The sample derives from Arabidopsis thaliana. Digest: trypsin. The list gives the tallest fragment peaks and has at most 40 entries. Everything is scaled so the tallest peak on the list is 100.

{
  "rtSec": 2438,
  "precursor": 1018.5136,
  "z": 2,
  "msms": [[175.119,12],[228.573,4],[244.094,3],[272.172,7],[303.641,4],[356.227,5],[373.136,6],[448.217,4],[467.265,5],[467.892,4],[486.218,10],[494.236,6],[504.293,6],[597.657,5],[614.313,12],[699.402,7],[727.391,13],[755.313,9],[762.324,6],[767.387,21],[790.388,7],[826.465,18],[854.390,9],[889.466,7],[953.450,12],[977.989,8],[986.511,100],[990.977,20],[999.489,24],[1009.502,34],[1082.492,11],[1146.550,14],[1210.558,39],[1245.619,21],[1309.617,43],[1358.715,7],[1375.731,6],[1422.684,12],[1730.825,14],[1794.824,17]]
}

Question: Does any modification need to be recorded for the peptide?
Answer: Yes. Modification(s): oxidation on M13.

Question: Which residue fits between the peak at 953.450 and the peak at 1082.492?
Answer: Between the peaks lies a gap of 129.042, matching glutamate (E), for which the residue mass is 129.043.

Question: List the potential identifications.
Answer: KINEEIVQEVVNM[Oxidation]GFDR
Match confidence: high

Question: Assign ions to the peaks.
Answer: 175.119 y1, 244.094 int. NE, 356.227 b3, 373.136 int. NEE, 467.265 b4-H2O, 486.218 int. INEE, 494.236 y4, 614.313 b5, 699.402 a6, 727.391 b6, 755.313 y6, 790.388 y7-CH4SO, 826.465 b7, 953.450 y8, 986.511 parent-CH4SO++, 1009.502 parent-H2O++, 1082.492 y9, 1146.550 y10-CH4SO, 1210.558 y10, 1245.619 y11-CH4SO, 1309.617 y11, 1730.825 y15-CH4SO, 1794.824 y15

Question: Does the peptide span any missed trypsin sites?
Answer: The sequence shows 1: after K1.

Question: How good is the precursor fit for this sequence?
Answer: Theory gives m/z 1018.5095; the error is then +4.0 ppm.

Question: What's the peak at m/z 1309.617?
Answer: m/z 1309.617 corresponds to y11, i.e. the last 11 residues (VQEVVNMGFDR), charge 1+.

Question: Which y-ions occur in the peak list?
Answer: y1, y4, y6, y8, y9, y10, y11 and y15.